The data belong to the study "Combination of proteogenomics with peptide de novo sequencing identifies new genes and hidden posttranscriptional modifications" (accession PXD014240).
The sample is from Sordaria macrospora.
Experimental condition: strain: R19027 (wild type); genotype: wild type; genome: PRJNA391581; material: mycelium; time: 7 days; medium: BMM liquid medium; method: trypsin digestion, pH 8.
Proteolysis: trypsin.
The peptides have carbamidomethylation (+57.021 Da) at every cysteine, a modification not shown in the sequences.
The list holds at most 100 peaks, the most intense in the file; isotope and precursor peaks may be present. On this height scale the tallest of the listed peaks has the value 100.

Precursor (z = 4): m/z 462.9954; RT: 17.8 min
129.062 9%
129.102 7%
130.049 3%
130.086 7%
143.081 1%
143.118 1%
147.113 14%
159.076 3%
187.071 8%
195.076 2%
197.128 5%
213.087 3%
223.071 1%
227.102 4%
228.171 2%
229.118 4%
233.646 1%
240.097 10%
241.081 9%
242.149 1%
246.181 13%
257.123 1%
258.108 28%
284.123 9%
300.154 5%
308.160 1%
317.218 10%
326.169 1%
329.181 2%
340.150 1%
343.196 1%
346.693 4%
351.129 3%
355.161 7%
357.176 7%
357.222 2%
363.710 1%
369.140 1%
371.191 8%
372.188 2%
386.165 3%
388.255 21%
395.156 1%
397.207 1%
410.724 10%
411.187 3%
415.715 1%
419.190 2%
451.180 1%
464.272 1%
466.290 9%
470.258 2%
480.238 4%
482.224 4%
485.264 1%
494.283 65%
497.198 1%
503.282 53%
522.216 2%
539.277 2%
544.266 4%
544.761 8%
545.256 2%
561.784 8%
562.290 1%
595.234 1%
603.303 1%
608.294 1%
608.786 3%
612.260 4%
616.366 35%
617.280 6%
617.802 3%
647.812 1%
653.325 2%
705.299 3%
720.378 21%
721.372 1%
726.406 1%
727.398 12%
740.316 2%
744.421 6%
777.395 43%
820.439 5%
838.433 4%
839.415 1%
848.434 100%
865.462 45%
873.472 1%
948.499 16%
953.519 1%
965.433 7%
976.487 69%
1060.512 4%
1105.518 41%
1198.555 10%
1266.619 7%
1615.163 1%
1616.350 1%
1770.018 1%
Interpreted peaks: 147.113 y1 +K, 246.181 y2 +V, 317.218 y3 +A, 388.255 y4 +A, 503.282 y5 +D, 616.366 y6 +I, 744.421 y7 +Q, 873.472 y8 +E, 357.222 b3 +RLS, 494.283 b4 +H, 720.378 b6 +PE, 777.395 b7 +G, 848.434 b8 +A, 976.487 b9 +Q, 326.169 b9^3+, 129.102 y1-18, 130.086 y1-17, 228.171 y2-18, 726.406 y7-18, 727.398 y7-17, 363.710 y7-18^2+, 415.715 b8-18^2+, 480.238 b9-17^2+, 544.266 b10-18^2+, 544.761 b10-17^2+, 608.294 b11-18^2+, 608.786 b11-17^2+, 466.290 a4, 820.439 a8, 948.499 a9, 143.081 internal-AA, 159.076 internal-EG-28, 187.071 internal-EG, 227.102 internal-PE, 229.118 internal-ID, 240.097 internal-QE-18, 242.149 internal-QI, 257.123 internal-GAQ, 258.108 internal-QE, 284.123 internal-PEG, 300.154 internal-IDA, 355.161 internal-PEGA, 357.176 internal-QID, 371.191 internal-EQI, 386.165 internal-QEQ, 612.260 internal-PEGAQE
Shortlist: {"RLSHPEGAQEQIDAAVK": "confident, 99%"}
Modified residues: none
Monoisotopic mass: 1847.9490 Da
Share of listed intensity explained: 73%
Bonds covered: 13 of 16
Source protein: Phosphoacetylglucosamine mutase (SMACR_05188, A0A8S8ZSI7)
Protein positions: 482-498
Stretches of unproven order: R1-S3, P5-E6